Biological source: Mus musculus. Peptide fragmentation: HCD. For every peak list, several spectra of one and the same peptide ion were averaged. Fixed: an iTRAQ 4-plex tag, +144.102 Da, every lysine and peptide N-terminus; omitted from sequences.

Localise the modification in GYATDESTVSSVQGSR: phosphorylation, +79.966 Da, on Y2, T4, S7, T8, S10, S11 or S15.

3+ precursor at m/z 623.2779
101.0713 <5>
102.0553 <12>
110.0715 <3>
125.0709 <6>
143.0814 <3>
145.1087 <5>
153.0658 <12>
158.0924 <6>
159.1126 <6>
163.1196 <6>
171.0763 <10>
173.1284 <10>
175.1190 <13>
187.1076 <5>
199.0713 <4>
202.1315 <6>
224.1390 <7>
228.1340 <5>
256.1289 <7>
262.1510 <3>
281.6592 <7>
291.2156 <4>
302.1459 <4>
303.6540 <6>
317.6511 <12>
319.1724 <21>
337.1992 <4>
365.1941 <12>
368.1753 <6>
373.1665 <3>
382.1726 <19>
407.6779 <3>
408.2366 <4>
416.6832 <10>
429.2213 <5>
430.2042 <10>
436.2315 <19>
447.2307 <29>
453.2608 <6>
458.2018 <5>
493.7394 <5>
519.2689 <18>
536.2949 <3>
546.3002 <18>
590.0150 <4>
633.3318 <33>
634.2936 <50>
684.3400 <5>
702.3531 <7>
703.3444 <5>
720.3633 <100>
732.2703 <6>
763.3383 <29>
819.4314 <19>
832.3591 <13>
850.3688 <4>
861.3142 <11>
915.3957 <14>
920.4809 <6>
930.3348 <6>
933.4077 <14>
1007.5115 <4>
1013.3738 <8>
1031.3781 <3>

It sits on T4: GYAT[Phospho]DESTVSSVQGSR. Evidence: b2 at 365.1941 and b3 at 436.2315. Fits T4. Does not fit Y2. Judged by b5 at 732.2703, b6 at 861.3142 and y10 at 1007.5115, the fit is to T4 and not to S7. Looking at b5 at 732.2703, b6 at 861.3142 and y9 at 920.4809, the match is with T4, not with T8.

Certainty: 99%
What each peak is: y7 = 720.3633, b5-H3PO4 = 634.2936, y6 = 633.3318, y4 = 447.2307, b6-H3PO4 = 763.3383, y3 = 319.1724, b3 = 436.2315, y8 = 819.4314, b4-H3PO4 = 519.2689, y5 = 546.3002, y1 = 175.1190, imm. E = 102.0553, b2 = 365.1941, b6 = 861.3142, y4-NH3 = 430.2042, y7-H2O = 702.3531, internal VS-CO = 159.1126, y1-NH3 = 158.0924, y9 = 920.4809, b5 = 732.2703, b1 = 202.1315, b7-H2O = 930.3348, internal VS = 187.1076, y7-H2O M+1 = 703.3444, internal VQ = 228.1340, imm. Q = 101.0713, y4-H2O = 429.2213, intact tag = 145.1087, b7-H3PO4 = 850.3688, a3 = 408.2366, a2 = 337.1992, y3-NH3 = 302.1459, y10 = 1007.5115, y2 = 262.1510, b8-H2O = 1031.3781